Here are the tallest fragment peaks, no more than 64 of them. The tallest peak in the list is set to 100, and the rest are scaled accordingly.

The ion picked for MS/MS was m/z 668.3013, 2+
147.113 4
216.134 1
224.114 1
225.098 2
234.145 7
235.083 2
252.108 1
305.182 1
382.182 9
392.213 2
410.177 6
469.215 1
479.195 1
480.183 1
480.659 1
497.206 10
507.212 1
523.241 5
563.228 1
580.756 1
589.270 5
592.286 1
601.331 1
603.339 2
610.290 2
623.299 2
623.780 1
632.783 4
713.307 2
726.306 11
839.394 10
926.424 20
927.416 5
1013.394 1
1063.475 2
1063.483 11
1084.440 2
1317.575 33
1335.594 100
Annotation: 147.113 is y1+ +K; 234.145 is y2+ +S; 305.182 is y3+ +A; 392.213 is y4+ +S; 623.299 is y7+ +SGS; 726.306 is y8+ +C; 839.394 is y9+ +L; 926.424 is y10+ +S; 1063.483 is y11+ +H; 589.270 is y12++ +N; 632.783 is y13++ +S; 410.177 is b4+; 497.206 is b5+ +S; 610.290 is b6+ +L; 713.307 is b7+ +C; 216.134 is y2-H2O+; 523.241 is y11-H2O++; 580.756 is y12-NH3++; 623.780 is y13-H2O++; 479.195 is b5-H2O+; 480.183 is b5-NH3+; 592.286 is b6-H2O+; 507.212 is b11-H2O++; 1084.440 is b12-H2O+; 382.182 is a4+; 469.215 is a5+; 1335.594 is p+; 224.114 is int. NH-CO; 225.098 is int. HS; 252.108 is int. NH
Proposed sequence: ASNHSLCSGSSASK
Probability correct: 99%
Elemental formula: C51H86N18O22S
Monoisotopic mass: 1334.5885 Da
Bond coverage: 11 of 13
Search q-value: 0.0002
Measured neutral mass: 1334.588 Da

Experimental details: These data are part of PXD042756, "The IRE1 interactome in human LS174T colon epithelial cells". Taxon: Homo sapiens. Affinity purification mass spectrometry in LS174T colon epithelial cells compared interaction partners of FLAG-tagged IRE1beta and IRE1alpha against empty-vector control cells. Transgene expression was induced with doxycycline, with three pulldown repeats per condition. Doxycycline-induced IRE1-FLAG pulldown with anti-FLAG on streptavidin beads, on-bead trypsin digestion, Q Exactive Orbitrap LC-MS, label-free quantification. Experimental condition: strain: LS174T; material: colon epithelial cell line. Proteolytic enzyme: trypsin. Acquisition instrument: Q Exactive. Fragment peaks have been charge-reduced to 1+ wherever their charge could be determined.